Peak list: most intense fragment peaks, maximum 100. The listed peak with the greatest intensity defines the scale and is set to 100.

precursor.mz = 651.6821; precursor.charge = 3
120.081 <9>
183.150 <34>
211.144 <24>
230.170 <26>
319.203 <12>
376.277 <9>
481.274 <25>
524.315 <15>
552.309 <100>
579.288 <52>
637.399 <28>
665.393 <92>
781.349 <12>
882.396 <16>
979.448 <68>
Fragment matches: y(4) = 579.288 | y(6) = 781.349 | y(7) = 882.396 | y(8) = 979.448 | b(3) = 481.274 | b(4) = 552.309 | b(5) = 665.393 | a(4) = 524.315 | a(5) = 637.399 | IP-CO internal = 183.150 | IP internal = 211.144 | imm. F = 120.081 | tag ion = 230.170
Top candidate: [TMT6plex]-HGGAIPIVPTSDFQER
Estimated probability: 90%
Theoretical neutral mass: 1952.0319 Da
Precursor mass error: -3.8 ppm
From protein: Glutamate dehydrogenase 1, mitochondrial (glud1a, Q6NZ29)
Residues: 467-482
Species: Danio rerio

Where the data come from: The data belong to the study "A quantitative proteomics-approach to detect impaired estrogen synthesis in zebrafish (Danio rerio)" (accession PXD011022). Source organism: Danio rerio. Sample conditions: material: liver; time: 21 days exposure. The protease used was trypsin. Acquisition instrument: Q Exactive.